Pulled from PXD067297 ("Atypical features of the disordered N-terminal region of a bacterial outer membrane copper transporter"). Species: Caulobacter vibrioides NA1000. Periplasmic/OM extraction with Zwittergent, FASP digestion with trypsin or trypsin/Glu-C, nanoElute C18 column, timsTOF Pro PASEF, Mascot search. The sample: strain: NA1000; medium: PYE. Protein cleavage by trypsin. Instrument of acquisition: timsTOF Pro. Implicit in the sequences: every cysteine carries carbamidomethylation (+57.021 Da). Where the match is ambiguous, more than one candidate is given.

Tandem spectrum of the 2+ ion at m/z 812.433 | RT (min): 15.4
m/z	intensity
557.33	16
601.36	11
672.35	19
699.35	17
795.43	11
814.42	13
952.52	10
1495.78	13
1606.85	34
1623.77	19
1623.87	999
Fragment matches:
952.52,y8
1495.78,y13
557.33,b5
672.35,b6
1623.87,parent
Interpretation: KVETVDKNGTTLYR (weak)